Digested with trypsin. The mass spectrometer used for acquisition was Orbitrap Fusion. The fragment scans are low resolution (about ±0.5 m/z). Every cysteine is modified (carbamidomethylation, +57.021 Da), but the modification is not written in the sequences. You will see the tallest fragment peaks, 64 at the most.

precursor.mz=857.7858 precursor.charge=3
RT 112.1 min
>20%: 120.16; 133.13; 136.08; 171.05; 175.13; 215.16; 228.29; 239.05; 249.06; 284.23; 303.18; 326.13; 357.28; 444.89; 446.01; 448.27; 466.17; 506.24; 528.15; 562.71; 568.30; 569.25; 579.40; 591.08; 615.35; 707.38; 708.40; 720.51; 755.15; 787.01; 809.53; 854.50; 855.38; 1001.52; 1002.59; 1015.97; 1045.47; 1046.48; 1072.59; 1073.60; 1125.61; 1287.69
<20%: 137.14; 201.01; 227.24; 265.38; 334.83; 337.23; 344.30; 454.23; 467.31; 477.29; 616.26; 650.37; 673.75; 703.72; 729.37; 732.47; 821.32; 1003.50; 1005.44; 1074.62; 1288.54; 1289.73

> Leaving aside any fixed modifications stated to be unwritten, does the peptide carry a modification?
Modifications to report: none.

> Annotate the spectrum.
y1 +R = 175.13; y3 +AG = 303.18; y4 +Y = 466.17; y5 +L = 579.40; y6 +A = 650.37; y7 +G = 707.38; y8 +F = 854.50; y9 +F = 1001.52; y10 +A = 1072.59; b2 +VA = 171.05; b3 +I = 284.23; b11 = 1287.69; y2-17 = 215.16; y4-18 = 448.27; Imm-F = 120.16; Imm-Y = 136.08; y4 isotope = 467.31; y7 isotope = 708.40; y8 isotope = 855.38; y9 isotope = 1002.59; b11 isotope = 1288.54

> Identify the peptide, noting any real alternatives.
VAILCPQNLDYLVAFFGALYAGR
Reliability: very high, 99%

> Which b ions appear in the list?
b2, b3 and b11.

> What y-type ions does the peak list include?
y1, y3, y4, y5, y6, y7, y8, y9 and y10.

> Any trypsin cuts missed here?
Zero missed sites.

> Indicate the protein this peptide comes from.
Long-chain-fatty-acid--AMP ligase FadD32 (fadD32, A0R618), residues 80 to 102.